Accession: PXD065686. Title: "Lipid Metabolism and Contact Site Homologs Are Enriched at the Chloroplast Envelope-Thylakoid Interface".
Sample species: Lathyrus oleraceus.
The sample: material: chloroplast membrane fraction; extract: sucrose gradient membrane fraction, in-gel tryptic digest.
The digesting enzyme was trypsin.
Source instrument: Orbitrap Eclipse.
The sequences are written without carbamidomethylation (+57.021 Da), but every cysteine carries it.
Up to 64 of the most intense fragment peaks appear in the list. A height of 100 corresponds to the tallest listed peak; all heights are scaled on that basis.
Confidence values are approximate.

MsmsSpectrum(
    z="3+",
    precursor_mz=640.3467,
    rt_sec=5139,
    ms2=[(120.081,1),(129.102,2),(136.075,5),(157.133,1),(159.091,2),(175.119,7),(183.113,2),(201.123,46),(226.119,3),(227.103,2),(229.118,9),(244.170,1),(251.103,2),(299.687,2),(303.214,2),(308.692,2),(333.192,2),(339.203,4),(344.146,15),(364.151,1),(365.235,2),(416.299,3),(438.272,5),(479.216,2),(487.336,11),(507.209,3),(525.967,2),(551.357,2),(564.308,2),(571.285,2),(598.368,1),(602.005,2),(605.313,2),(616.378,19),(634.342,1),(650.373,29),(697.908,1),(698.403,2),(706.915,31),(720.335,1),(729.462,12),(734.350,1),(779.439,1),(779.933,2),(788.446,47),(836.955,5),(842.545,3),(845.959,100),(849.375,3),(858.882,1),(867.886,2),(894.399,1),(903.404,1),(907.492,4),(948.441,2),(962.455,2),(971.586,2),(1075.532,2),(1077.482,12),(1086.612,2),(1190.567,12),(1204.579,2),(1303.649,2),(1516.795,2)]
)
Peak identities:
imm(Y)	136.08
y1	175.12
a2	201.12
b2	229.12
y4 2+	244.17
y5-H2O 2+	299.69
y2	303.21
y5 2+	308.69
b3	344.15
y6 2+	365.24
y3	416.30
a4	479.22
y4	487.34
b4	507.21
y13 3+	525.97
y14 3+	564.31
y5-H2O	598.37
y15 3+	602.01
y5	616.38
precursor-H2O 3+	634.34
y11 2+	650.37
y12-H2O 2+	697.91
y12-NH3 2+	698.40
y12 2+	706.92
y6	729.46
y13-H2O 2+	779.44
y13-NH3 2+	779.93
y13 2+	788.45
y14-H2O 2+	836.96
y7	842.55
y14 2+	845.96
b8	948.44
y8	971.59
b9	1077.48
y9	1086.61
b10	1190.57
b11	1303.65
Best hit: DLDYIGRDELLEALKR (prob. 99%)
Chemical formula: C84H139N23O28; Intensity explained: 87%; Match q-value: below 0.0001; Source protein: Inactive ATP-dependent zinc metalloprotease FTSHI 4 (KIW84_051984, A0A9D4WMH4); Taxon: Pisum sativum; Measured neutral mass: 1918.018 Da